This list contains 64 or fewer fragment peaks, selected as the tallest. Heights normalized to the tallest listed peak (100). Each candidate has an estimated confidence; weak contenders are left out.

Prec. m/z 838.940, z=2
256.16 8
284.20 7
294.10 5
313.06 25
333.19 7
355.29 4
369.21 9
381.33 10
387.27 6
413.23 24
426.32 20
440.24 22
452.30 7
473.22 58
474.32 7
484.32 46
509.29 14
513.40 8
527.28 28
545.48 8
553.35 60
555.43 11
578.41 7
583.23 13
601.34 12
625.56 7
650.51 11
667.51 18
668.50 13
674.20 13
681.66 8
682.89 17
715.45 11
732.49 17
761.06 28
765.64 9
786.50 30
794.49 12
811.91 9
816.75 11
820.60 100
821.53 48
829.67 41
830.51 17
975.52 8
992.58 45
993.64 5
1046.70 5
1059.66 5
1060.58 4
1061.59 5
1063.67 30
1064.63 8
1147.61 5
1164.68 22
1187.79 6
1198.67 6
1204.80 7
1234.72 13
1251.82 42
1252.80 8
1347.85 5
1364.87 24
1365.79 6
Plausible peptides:
1. (+57.02)-VGVLSTAYNNKPNSR | 0.80
Peaks accounted for:
256.16 8 unassigned
284.20 7 unassigned
294.10 5 unassigned
313.06 25 b3
333.19 7 unassigned
355.29 4 unassigned
369.21 9 unassigned
381.33 10 unassigned
387.27 6 unassigned
413.23 24 unassigned
426.32 20 b4
440.24 22 unassigned
452.30 7 unassigned
473.22 58 y4
474.32 7 y4 M+1
484.32 46 unassigned
509.29 14 unassigned
513.40 8 b5
527.28 28 unassigned
545.48 8 unassigned
553.35 60 unassigned
555.43 11 unassigned
578.41 7 unassigned
583.23 13 y10++ or y5-H2O
601.34 12 y5
625.56 7 unassigned
650.51 11 unassigned
667.51 18 b7-H2O
668.50 13 unassigned
674.20 13 unassigned
681.66 8 unassigned
682.89 17 y12++
715.45 11 y6
732.49 17 y13++
761.06 28 y14++
765.64 9 unassigned
786.50 30 unassigned
794.49 12 unassigned
811.91 9 unassigned
816.75 11 unassigned
820.60 100 unassigned
821.53 48 unassigned
829.67 41 y7
830.51 17 y7 M+1
975.52 8 y8-NH3
992.58 45 y8
993.64 5 y8 M+1
1046.70 5 y9-NH3
1059.66 5 b10-NH3
1060.58 4 unassigned
1061.59 5 unassigned
1063.67 30 y9
1064.63 8 y9 M+1
1147.61 5 y10-NH3
1164.68 22 y10
1187.79 6 b11-NH3
1198.67 6 unassigned
1204.80 7 b11
1234.72 13 y11-NH3
1251.82 42 y11
1252.80 8 y11 M+1
1347.85 5 y12-NH3
1364.87 24 y12
1365.79 6 y12 M+1

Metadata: Sample source (organism): Staphylococcus aureus subsp. aureus str. Newman. Sample details: strain: Newman; material: cells; medium: chemically defined medium without methionine; treatment: methionine addition after methionine deprivation; dose: 10 mM methionine. The digestion used trypsin. Expect fragment mass errors of up to 0.5 m/z.